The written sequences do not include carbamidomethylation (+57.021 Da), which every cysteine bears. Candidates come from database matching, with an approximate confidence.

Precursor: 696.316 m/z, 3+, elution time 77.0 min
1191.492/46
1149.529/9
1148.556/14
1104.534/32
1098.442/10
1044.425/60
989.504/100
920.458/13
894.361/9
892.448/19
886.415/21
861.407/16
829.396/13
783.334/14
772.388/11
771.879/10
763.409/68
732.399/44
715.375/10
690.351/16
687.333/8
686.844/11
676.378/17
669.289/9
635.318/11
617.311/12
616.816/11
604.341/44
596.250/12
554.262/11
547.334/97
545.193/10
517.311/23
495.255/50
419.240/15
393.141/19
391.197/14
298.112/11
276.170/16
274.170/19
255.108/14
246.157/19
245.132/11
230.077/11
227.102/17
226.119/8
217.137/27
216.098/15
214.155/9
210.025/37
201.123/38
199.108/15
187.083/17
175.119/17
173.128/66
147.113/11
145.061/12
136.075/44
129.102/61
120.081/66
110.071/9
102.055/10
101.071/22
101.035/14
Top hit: [+43.0058]-GSQNDYFKDPESEPFRK
Assignment confidence: 0.70
Peaks accounted for: 147.113 = y1, 547.334 = y4, 274.170 = y4++, 676.378 = y5, 763.409 = y6, 892.448 = y7, 989.504 = y8, 495.255 = y8++, 1104.534 = y9, 616.816 = y10++, 690.351 = y11++, 771.879 = y12++, 829.396 = y13++, 886.415 = y14++, 101.035 = b1, 545.193 = b5, 1098.442 = b9, 129.102 = y1-H2O, 298.112 = b3-H2O, 199.108 = PE-CO internal, 216.098 = SQ internal, 227.102 = PE internal, 230.077 = ND internal, 276.170 = FK internal, 391.197 = FKD internal, 393.141 = NDY internal, 554.262 = DYFK internal, 101.071 = Imm-Q, 102.055 = Imm-E, 120.081 = Imm-F, 136.075 = Imm-Y

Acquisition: Derived from Dreissena rostriformis bugensis. Experimental condition: material: digestive gland. Digest: trypsin. The measurements were made on Q Exactive HF-X.